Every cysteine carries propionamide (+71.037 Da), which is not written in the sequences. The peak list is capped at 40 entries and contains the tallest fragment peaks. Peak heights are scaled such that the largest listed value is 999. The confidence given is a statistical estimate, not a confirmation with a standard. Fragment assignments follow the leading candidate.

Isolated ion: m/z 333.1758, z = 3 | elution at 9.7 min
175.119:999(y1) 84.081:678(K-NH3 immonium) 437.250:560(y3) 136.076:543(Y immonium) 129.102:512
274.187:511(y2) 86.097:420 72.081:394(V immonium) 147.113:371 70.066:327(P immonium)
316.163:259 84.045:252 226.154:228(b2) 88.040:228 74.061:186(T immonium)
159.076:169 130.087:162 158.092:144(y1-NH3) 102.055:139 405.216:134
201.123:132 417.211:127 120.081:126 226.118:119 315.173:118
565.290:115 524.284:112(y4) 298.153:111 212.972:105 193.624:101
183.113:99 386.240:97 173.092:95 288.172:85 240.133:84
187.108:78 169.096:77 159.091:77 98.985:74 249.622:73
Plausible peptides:
1) KPM[Oxidation]TSYVR (confidence 0.99)
Modified residues: oxidation on M3
Chemical formula: C43H72N12O13S
Calculated mass: 996.5063 Da
Bonds covered: 5 of 7
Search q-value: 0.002
Organism: Bos taurus
Measured neutral mass: 996.506 Da

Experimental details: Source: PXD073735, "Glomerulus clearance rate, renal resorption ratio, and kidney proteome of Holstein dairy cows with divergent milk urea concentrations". organism=Bos taurus. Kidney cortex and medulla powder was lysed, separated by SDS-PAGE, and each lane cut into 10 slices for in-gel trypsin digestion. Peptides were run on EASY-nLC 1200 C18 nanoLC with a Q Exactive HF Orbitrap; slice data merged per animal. Recorded for this sample: strain: German Holstein; material: kidney cortex and medulla; medium: total mixed ration, 15% crude protein. The protein sample was treated with trypsin for digestion. Spectrometer: Q Exactive HF.